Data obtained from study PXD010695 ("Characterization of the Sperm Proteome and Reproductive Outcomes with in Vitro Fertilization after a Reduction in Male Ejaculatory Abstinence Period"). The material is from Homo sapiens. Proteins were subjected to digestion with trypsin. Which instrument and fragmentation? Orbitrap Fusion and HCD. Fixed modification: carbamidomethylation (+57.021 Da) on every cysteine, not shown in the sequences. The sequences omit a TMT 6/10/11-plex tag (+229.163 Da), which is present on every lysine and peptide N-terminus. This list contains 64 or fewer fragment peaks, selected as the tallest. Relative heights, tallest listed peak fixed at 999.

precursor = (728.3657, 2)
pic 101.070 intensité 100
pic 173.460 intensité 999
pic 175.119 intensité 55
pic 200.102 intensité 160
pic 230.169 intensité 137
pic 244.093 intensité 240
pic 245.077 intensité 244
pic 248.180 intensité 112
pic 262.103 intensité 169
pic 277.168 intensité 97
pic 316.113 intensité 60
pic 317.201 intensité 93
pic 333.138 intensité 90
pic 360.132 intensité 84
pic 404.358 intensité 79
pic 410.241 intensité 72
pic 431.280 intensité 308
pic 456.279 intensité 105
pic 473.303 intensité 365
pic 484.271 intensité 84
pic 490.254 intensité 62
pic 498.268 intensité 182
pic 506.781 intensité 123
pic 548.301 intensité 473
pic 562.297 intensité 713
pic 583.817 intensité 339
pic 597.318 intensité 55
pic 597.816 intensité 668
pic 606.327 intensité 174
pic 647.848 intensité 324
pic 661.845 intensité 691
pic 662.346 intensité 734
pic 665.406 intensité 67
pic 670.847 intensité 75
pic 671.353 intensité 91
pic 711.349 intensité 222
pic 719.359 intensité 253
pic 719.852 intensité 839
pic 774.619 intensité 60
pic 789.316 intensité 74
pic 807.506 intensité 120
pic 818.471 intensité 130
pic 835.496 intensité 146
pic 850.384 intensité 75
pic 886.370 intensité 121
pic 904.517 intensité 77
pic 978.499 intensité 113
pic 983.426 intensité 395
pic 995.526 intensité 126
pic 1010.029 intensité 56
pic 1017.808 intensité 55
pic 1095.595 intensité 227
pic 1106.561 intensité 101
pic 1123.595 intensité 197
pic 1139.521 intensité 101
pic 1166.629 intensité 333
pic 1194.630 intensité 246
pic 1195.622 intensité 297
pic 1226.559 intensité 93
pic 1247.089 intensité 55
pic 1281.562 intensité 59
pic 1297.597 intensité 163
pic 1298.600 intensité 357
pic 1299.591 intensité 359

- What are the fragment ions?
  262.103 is y2, 333.138 is y3, 789.316 is y7, 886.370 is y8, 983.426 is y9, 1139.521 is y10, 317.201 is b1, 473.303 is b2, 835.496 is b6, 995.526 is b7, 498.268 is b7²⁺, 1123.595 is b8, 562.297 is b8²⁺, 1194.630 is b9, 597.816 is b9²⁺, 661.845 is b10²⁺, 244.093 is y2-H2O, 245.077 is y2-NH3, 316.113 is y3-NH3, 456.279 is b2-NH3, 818.471 is b6-NH3, 978.499 is b7-NH3, 1106.561 is b8-NH3, 807.506 is a6, 1095.595 is a8, 1166.629 is a9, 719.359 is prec-H2O²⁺, 719.852 is prec-NH3²⁺, 200.102 is int QA, 360.132 is int ACQ, 101.070 is immonium Q, 230.169 is cleaved tag, 662.346 is b10²⁺+i

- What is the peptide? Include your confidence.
  SRPPPACQAQD (0.99)

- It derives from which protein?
  Ceramide synthase (TLCD3B, Q71RH2), residues 264 to 274.